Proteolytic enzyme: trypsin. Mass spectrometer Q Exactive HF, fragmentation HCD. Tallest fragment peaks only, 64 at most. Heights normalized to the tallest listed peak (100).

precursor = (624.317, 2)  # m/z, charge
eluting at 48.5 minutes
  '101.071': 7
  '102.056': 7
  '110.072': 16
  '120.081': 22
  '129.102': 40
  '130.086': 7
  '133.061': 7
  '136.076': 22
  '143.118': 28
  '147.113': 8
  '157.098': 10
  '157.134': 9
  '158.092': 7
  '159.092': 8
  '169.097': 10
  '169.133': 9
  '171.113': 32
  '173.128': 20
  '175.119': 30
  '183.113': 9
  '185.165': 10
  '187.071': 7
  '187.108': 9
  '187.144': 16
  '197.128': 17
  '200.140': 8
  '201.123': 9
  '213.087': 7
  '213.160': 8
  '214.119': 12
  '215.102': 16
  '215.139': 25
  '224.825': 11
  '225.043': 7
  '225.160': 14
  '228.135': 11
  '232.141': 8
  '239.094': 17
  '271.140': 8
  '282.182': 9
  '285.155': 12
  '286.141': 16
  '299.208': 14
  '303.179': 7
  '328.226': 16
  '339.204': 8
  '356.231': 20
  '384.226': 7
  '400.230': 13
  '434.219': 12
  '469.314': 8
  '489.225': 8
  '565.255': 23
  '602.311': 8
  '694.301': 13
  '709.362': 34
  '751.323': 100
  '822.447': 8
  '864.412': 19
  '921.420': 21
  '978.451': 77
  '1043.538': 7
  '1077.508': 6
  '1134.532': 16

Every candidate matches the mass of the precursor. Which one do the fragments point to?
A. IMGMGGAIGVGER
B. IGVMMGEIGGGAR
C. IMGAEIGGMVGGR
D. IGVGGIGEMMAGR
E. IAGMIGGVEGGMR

Answer: D
In terms of matched b and y ions, the counts are 2 for A, 6 for B, 3 for C, 14 for D and 2 for E.

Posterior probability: 99%
Ions assigned: 102.056 (Imm-E), 129.102 (GV-CO internal), 143.118 (a2), 157.098 (GV internal), 158.092 (y1-NH3), 171.113 (b2), 175.119 (y1), 187.071 (GE internal), 214.119 (GVG internal), 228.135 (GGI internal), 232.141 (y2), 271.140 (GVGG internal), 285.155 (GGIG internal), 303.179 (y3), 356.231 (a5), 384.226 (b5), 434.219 (y4), 565.255 (y5), 694.301 (y6), 751.323 (y7), 864.412 (y8), 921.420 (y9), 978.451 (y10), 1077.508 (y11), 1134.532 (y12)